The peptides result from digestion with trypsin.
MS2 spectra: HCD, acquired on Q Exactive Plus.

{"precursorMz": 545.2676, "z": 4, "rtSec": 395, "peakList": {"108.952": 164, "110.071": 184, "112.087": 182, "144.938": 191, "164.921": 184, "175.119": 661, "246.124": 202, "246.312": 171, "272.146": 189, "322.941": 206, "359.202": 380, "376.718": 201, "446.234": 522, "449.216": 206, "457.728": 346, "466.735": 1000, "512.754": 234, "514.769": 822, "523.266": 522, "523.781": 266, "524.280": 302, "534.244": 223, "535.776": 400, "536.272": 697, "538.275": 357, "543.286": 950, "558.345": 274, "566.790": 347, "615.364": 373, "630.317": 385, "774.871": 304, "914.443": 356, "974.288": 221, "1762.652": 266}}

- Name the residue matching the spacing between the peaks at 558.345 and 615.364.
  A difference of 57.019 is observed; it matches glycine (G), residue mass 57.021.

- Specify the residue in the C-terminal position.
  Arginine (R)

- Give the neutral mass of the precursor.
  Taking the proton mass 1.00728 off the m/z and then multiplying by 4 gives 2177.041 Da.

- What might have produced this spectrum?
  * (tmt)-QSLGHGQ(deam)HGSGSGQSPSPSR, very likely

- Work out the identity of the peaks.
  543.286: y5
175.119: y1
446.234: y4
630.317: y6
359.202: y3
615.364: b4
538.275: b8 2+
566.790: b9 2+
774.871: b14 2+
558.345: b3
376.718: b5 2+
272.146: y5 2+
110.071: Imm-H
112.087: Imm-R-NH3

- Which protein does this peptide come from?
  Hornerin (HRNR, Q86YZ3, Homo sapiens), residues 992 to 1011.

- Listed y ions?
  y1, y3, y4, y5 and y6.